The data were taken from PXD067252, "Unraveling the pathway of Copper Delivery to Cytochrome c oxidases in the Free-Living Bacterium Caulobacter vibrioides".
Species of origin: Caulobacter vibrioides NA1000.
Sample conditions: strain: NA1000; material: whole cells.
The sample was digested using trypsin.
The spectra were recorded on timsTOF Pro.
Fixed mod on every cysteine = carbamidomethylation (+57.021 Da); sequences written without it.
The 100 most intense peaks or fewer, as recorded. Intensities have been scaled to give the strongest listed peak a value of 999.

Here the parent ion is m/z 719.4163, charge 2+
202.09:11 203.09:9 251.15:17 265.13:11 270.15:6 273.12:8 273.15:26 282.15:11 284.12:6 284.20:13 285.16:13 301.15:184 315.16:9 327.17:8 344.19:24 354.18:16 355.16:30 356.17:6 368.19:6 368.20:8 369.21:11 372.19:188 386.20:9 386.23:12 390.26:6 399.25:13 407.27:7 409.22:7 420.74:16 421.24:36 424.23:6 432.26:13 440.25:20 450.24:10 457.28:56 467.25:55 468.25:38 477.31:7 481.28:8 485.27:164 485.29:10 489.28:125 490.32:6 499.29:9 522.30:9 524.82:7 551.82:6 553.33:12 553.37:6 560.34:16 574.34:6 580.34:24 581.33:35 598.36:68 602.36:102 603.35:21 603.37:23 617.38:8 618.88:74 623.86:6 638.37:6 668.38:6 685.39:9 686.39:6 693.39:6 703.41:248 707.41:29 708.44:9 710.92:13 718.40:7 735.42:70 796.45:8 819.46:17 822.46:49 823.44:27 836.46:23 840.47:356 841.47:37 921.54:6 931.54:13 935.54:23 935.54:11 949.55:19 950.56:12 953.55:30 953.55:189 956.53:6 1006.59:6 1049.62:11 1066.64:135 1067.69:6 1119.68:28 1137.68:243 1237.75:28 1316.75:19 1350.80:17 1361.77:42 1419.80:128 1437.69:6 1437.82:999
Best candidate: SNVALLHTLGASVR
Certainty: confident, 99%
Modifications: none; Formula: C62H108N20O19; Monoisotopic mass: 1436.8100 Da; Error: +5.6 ppm; Explained intensity: 81%; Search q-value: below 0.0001; From protein: Aspartate carbamoyltransferase catalytic subunit (pyrB, Q9A5K4); Protein's organism: Caulobacter vibrioides; Observed mass: 1436.818 Da
Peak labels: y4 = 432.26 | y5 = 489.28 | y6 = 602.36 | y7 = 703.41 | y8 = 840.47 | y8²⁺ = 420.74 | y9 = 953.55 | y10 = 1066.64 | y11 = 1137.68 | y12²⁺ = 618.88 | y13 = 1350.80 | b2 = 202.09 | b3 = 301.15 | b4 = 372.19 | b5 = 485.27 | b6 = 598.36 | b7 = 735.42 | b8 = 836.46 | b9 = 949.55 | y3-NH3 = 344.19 | y7-H2O = 685.39 | y7-NH3 = 686.39 | y8-H2O = 822.46 | y8-NH3 = 823.44 | y9-H2O = 935.54 | y10-NH3 = 1049.62 | y10-H2O²⁺ = 524.82 | y11-H2O = 1119.68 | y11-H2O²⁺ = 560.34 | b4-H2O = 354.18 | b4-NH3 = 355.16 | b6-H2O = 580.34 | b6-NH3 = 581.33 | b9-H2O = 931.54 | a3 = 273.15 | a5 = 457.28 | p = 1437.82 | internal VAL = 284.20 | internal NVA = 285.16 | internal GASV = 315.16 | internal HTLG = 409.22 | y8 13C = 841.47 | b9 13C = 950.56